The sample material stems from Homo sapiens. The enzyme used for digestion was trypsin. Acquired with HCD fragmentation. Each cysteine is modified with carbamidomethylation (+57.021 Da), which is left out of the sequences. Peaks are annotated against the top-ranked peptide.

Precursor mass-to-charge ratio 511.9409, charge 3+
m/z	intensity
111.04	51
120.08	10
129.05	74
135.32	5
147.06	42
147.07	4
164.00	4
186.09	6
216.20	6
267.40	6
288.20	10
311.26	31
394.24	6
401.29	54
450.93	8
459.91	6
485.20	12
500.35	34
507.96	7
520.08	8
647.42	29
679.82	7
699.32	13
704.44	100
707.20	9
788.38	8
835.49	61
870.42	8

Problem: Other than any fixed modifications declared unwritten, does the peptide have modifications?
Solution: Modifications to report: none.

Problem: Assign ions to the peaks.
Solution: 288.20 is y2 +LR; 401.29 is y3 +L; 500.35 is y4 +V; 647.42 is y5 +F; 704.44 is y6 +G; 835.49 is y7 +M; 186.09 is b2 +AN; 699.32 is b7; 485.20 is b5-18; 120.08 is F immonium

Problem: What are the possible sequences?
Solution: ANETSPVMGFVLLR
Est. probability: 99%
Lower-ranked matches: none

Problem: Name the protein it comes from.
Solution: Olfactory receptor 2S2 (OR2S2, Q9NQN1), residues 4 to 17.

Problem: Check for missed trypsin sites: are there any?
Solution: No, none.